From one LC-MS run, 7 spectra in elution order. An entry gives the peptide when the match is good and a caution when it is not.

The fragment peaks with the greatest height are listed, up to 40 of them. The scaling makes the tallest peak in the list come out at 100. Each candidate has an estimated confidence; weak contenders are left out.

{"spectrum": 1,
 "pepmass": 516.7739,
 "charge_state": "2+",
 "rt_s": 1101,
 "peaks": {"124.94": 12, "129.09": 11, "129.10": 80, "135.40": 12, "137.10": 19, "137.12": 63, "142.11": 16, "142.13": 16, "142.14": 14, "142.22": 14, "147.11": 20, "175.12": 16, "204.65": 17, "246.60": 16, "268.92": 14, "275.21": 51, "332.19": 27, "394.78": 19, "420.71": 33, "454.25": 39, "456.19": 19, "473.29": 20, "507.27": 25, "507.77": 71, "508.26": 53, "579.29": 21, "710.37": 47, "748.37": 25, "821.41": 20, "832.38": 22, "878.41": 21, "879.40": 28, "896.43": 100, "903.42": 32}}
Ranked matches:
1. K[+8.0142]GEGAQNQGK[+8.0142], 0.99
Modified residues: a heavy SILAC label on K1 and a heavy SILAC label on K10
Calculated mass: 1031.5331 Da
Error: +0.2 ppm
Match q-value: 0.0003
Order not shown by the fragments: G2-E3, G4-Q6, N7-Q8
Ion assignments: y4 (454.25), y7 +GAQ (710.37), y9 +GE (896.43), b6 (579.29), b8 +NQ (821.41), b9 +G (878.41), y1-18 (137.12), y9-17 (879.40), precursor-18^2 (507.77), precursor-17^2 (508.26)

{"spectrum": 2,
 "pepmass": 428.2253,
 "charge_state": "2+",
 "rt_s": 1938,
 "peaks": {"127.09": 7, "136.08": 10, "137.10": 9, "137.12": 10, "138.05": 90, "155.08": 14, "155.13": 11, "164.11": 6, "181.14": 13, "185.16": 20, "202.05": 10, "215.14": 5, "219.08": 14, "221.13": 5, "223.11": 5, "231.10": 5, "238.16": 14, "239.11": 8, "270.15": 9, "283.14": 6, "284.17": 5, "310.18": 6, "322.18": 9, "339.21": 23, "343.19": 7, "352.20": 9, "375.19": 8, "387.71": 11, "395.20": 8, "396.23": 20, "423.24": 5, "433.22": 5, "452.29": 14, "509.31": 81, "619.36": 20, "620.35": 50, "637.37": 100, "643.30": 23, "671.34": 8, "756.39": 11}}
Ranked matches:
1. HTLAYDK[+8.0142], 0.75
Ion assignments: y1 +K[+8.0142] (155.13), y2 +D (270.15), y3 +Y (433.22), b2 +HT (239.11), b3 +L (352.20), b4 +A (423.24), y1-18 (137.12), Y immonium (136.08)

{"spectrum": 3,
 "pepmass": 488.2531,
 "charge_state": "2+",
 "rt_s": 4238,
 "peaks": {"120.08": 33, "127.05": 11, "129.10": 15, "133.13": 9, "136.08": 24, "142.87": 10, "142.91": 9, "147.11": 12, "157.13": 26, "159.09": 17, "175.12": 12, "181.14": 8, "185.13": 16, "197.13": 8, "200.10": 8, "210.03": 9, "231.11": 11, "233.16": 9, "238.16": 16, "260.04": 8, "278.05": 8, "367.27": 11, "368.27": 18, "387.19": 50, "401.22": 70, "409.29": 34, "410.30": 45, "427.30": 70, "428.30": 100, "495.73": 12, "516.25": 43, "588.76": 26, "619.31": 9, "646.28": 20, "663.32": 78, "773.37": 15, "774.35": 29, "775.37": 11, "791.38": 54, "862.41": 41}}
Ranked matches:
1. LAQFDYGR[+6.0201], 0.99
Modified residues: a heavy SILAC label on R8
Calculated mass: 974.4917 Da
Error: -0.1 ppm
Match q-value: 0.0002
Order not shown by the fragments: none
Ion assignments: y1 +R[+6.0201] (181.14), y2 +G (238.16), y3 +Y (401.22), y4 +D (516.25), y5 +F (663.32), y6 +Q (791.38), y7 +A (862.41), b2 +LA (185.13), y6-18 (773.37), y6-17 (774.35), y6-18^2 (387.19), a2 (157.13), int. AQ (200.10), F immonium (120.08), Y immonium (136.08)

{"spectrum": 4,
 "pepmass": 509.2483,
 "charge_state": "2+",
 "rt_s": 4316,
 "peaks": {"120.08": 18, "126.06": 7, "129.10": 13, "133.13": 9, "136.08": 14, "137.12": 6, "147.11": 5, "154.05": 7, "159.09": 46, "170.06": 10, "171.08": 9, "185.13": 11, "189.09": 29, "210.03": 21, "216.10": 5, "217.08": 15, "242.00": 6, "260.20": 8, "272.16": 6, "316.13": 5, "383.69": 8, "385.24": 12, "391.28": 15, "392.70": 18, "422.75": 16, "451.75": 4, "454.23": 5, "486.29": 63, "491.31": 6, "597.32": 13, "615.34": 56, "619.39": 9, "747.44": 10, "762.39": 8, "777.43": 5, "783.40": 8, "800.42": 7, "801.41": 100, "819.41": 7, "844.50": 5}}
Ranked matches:
1. SEWETLSR[+10.0083], 0.99
Modified residues: a heavy SILAC label on R8
Calculated mass: 1016.4802 Da
Error: +1.8 ppm
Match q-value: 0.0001
Order not shown by the fragments: S1-E2
Ion assignments: y1 +R[+10.0083] (185.13), y2 +S (272.16), y3 +L (385.24), y4 +T (486.29), y5 +E (615.34), y6 +W (801.41), b2 +SE (217.08), y5-18 (597.32), y6-18 (783.40), y6-17^2 (392.70), a2 (189.09), int. EW (316.13), W immonium (159.09)

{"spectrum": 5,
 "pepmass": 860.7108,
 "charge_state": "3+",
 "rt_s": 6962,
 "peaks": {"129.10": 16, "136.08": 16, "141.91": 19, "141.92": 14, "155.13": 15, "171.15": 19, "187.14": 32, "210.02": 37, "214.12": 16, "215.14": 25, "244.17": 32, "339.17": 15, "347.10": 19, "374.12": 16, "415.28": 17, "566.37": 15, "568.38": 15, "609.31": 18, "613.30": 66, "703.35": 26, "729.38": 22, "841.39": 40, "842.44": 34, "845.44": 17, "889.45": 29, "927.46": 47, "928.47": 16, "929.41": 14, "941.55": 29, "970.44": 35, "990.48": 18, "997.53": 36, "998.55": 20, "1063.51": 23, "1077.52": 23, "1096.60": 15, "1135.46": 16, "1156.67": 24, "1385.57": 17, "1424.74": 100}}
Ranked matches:
1. R[+10.0083]PDYAPMESSDEEDEEFQFIK[+8.0142], 0.85
Modified residues: a heavy SILAC label on R1 and a heavy SILAC label on K21
Calculated mass: 2579.1129 Da
Error: -0.9 ppm
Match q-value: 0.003
Order not shown by the fragments: R1-A5, P6-M7, S9-E13, D14-Q18, F19-I20
Ion assignments: y1 +K[+8.0142] (155.13), y3 +FI (415.28), y8 (1063.51), b5 (613.30), b7 +PM (841.39), b8 +E (970.44), int. DEE (374.12), Y immonium (136.08)

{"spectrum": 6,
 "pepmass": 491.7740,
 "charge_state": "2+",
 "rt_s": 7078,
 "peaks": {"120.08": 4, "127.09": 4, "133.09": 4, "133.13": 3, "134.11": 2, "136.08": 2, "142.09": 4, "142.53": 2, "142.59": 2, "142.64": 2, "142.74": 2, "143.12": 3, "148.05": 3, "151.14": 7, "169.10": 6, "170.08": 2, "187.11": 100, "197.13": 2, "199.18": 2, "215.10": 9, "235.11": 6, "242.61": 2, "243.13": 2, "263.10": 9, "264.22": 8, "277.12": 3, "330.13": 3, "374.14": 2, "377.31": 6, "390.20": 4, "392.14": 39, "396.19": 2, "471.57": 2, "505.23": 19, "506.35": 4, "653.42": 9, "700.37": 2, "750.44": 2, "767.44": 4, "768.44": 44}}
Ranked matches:
1. DVDFELIK[+4.0251], 0.99
Modified residues: a SILAC label on K8
Calculated mass: 981.5321 Da
Error: +1.4 ppm
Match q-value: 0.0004
Order not shown by the fragments: D1-V2
Ion assignments: y1 +K[+4.0251] (151.14), y2 +I (264.22), y3 +L (377.31), y4 +E (506.35), y5 +F (653.42), y6 +D (768.44), b2 +DV (215.10), b3 +D (330.13), y1-18 (133.13), y1-17 (134.11), y6-18 (750.44), a2 (187.11), int. DF-28 (235.11), int. EL (243.13), int. DF (263.10), int. FE (277.12), int. DFE-18 (374.14), int. FEL (390.20), int. DFE (392.14), int. DFEL (505.23), F immonium (120.08)

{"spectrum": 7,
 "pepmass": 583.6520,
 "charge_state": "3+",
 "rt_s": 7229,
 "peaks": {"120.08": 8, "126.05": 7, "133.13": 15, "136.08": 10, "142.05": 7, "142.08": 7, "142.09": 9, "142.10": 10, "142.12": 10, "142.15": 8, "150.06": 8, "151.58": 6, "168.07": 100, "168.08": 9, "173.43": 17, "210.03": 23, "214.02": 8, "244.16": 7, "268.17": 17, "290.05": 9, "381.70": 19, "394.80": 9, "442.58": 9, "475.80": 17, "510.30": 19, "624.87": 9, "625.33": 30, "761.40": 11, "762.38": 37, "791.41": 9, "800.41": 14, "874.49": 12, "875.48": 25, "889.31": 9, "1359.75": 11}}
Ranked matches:
1. K[+4.0251]QELEEILHDLESR[+6.0201], 0.90
Modified residues: a SILAC label on K1 and a heavy SILAC label on R14
Calculated mass: 1747.9350 Da
Error: -0.5 ppm
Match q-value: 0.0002
Order not shown by the fragments: K1-E6, L11-E12, S13-R14
Ion assignments: y2 +SR[+6.0201] (268.17), y4 +LE (510.30), y5 +D (625.33), y6^2 +H (381.70), y7 +L (875.48), b6 (761.40), b7 +I (874.49), y13-17^2 (800.41), b2-17 (244.16)

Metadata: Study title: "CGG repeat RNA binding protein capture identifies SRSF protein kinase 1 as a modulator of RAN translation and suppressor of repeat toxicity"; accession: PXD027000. The material is from Homo sapiens. For digestion, trypsin was used. Setup: Orbitrap Fusion, HCD.